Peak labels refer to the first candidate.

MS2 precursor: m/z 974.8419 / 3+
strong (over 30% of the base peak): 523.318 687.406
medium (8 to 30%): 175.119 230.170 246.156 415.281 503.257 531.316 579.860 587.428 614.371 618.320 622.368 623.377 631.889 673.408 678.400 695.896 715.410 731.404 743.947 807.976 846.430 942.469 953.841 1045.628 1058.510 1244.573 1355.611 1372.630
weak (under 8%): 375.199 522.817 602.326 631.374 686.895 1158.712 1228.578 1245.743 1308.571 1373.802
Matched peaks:
175.12  y1 +R
246.16  y2 +A
375.20  y3 +E
503.26  y4 +Q
602.33  y5 +V
715.41  y6 +I
1308.57  y11
587.43  b1 +[+229.1629]-K[+229.1629]
415.28  b3²⁺ +LE
1045.63  b5 +TD
523.32  b5²⁺
1158.71  b6 +I
579.86  b6²⁺
1245.74  b7 +S
623.38  b7²⁺
1373.80  b8 +Q
687.41  b8²⁺
743.95  b9²⁺ +I
807.98  b10²⁺ +Q
614.37  b7-H2O²⁺
678.40  b8-H2O²⁺
230.17  intact tag
Peptide: [+229.1629]-K[+229.1629]LETDISQIQGEM[+31.9898]EDIVQEAR (0.85)
Modified residues: a TMT 6/10/11-plex tag on the N-terminus, a TMT 6/10/11-plex tag on K1 and dioxidation on M13
Molecular formula: C117[13C]8H210N30[15N]2O45S
Theoretical neutral mass: 2921.5058 Da
Mass error: -0.6 ppm
Matched intensity: 67%
Neutral mass: 2921.504 Da

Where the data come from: organism=Mus musculus. The sample: strain: C57BL/6J; material: quadriceps muscle; extract: TiO2 phosphopeptide enrichment (acetyl-lysine flow-through); sex: male; mixed groups: young, aged, aged + Corylin, pooled reference. The digesting enzyme was trypsin. The spectra were recorded on Orbitrap Fusion Lumos.